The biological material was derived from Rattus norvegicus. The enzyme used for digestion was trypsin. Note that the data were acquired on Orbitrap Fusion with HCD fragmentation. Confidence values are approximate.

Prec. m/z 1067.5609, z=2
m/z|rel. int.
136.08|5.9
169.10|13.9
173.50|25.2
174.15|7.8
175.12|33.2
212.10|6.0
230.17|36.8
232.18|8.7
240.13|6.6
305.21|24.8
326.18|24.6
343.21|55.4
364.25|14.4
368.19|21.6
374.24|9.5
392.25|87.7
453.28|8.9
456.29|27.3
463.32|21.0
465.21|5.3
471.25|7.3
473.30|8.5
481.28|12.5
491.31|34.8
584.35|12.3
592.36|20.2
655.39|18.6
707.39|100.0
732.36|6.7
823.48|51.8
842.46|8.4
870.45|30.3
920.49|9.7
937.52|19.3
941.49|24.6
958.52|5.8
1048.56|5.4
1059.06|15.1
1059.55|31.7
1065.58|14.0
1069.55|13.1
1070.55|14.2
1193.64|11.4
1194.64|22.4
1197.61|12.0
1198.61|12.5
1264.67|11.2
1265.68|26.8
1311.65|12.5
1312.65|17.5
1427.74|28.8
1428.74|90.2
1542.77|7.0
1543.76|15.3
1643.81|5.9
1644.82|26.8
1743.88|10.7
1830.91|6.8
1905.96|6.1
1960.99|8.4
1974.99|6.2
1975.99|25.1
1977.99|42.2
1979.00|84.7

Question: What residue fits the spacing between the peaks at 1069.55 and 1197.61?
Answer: The spacing comes out at 128.06. That corresponds to glutamine (Q), residue mass 128.06.

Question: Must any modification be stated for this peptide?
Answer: Yes - a TMTpro tag on the N-terminus.

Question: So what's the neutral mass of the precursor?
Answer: 2133.107 Da, found by subtracting 1.00728 from the m/z and multiplying the difference by 2.

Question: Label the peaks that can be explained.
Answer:
y1 +R 175.12
y3 +PA 343.21
y4 +L 456.29
y5 +Q 584.35
y6 +A 655.39
y8 +PA 823.48
y9 +N 937.52
y10 +Q 1065.58
y11 +Q 1193.64
y12 +A 1264.67
y13 +Y 1427.74
y14 +D 1542.77
y15 +T 1643.81
b1 +[+304.2071]-S 392.25
b2 +V 491.31
b3 +T 592.36
b4 +D 707.39
b5 +Y 870.45
b6 +A 941.49
b7 +Q 1069.55
b8 +Q 1197.61
b9 +N 1311.65
y3-NH3 326.18
y9-NH3 920.49
y10-NH3 1048.56
b2-H2O 473.30
a1 364.25
a2 463.32
a5 842.46
precursor-NH3++ 1059.06
internal PA 169.10
internal NP 212.10
internal PAA 240.13
internal PAAQ 368.19
internal PAAQL 481.28
immonium Y 136.08
whole tag 305.21
precursor-NH3++ M+1 1059.55
b7 M+1 1070.55
b8 M+1 1198.61
b9 M+1 1312.65

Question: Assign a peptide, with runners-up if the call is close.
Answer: [+304.2071]-SVTDYAQQNPAAQLPAR
P(correct): 99%
Other contenders: none in contention

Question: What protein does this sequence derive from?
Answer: Unconventional myosin-VI (Myo6, D4A5I9), residues 1142 to 1158.

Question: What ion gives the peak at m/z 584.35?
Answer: The peak at m/z 584.35 comes from y5, that is, the last 5 residues (QLPAR), charge 1+.